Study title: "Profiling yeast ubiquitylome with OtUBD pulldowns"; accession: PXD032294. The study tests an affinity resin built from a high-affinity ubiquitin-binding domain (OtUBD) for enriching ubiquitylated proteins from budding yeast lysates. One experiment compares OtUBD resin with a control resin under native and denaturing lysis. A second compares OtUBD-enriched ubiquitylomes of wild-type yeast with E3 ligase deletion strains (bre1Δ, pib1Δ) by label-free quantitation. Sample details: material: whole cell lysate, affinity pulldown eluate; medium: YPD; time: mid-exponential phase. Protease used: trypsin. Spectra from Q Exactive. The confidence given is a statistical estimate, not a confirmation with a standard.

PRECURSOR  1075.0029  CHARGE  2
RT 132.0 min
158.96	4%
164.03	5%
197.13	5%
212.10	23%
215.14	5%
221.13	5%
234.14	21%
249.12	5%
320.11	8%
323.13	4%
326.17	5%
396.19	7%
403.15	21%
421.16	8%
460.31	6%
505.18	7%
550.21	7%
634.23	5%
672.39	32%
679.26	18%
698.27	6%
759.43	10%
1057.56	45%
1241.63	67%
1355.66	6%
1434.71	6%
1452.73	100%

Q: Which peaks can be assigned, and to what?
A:
y(2) +SK 234.14
y(4) +LL 460.31
y(6) +PD 672.39
y(7) +S 759.43
y(10) +PNS 1057.56
y(12) +PS 1241.63
y(13) +N 1355.66
y(14) +P 1452.73
b(3) +GC[Methylthio]L 320.11
b(4) +T 421.16
y(14)-H2O 1434.71
b(4)-H2O 403.15
b(5)-H2O 550.21
b(6)-H2O 679.26
int(LT-H2O) 197.13
int(PN) 212.10
int(LT) 215.14
int(TF-CO) 221.13
int(TF) 249.12
int(PDL) 326.17
int(PNPS) 396.19

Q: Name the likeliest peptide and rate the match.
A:
- GC[Methylthio]LTFEPNPSPNSSPDLLSK	99%